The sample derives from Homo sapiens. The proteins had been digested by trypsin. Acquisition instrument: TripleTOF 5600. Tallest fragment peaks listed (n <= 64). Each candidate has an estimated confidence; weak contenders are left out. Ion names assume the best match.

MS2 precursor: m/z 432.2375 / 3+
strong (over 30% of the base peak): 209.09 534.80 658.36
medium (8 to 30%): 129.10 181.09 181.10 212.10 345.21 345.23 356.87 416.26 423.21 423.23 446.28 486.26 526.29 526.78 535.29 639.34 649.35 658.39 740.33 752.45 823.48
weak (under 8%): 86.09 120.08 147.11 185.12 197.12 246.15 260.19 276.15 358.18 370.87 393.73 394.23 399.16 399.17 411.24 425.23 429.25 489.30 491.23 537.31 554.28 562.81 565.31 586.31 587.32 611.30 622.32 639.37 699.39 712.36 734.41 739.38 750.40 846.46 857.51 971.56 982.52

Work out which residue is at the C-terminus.
Lysine, written K.

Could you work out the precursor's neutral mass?
1293.691 Da, which is the difference m/z − 1.00728 multiplied by 3.

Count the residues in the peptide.
Residues: 11.

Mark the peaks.
147.11 = y1, 209.09 = b2-H2O, 260.19 = y2, 356.87 = y9 3+, 393.73 = y6 2+, 399.17 = int. PDW, 411.24 = int. PNAK, 429.25 = y7 2+, 446.28 = y3, 486.26 = y8 2+, 491.23 = b5-H2O, 526.29 = y9-NH3 2+, 534.80 = y9 2+, 658.36 = y5, 857.51 = y7, 971.56 = y8

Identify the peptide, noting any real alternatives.
EPPNAKPDWLK (almost certain)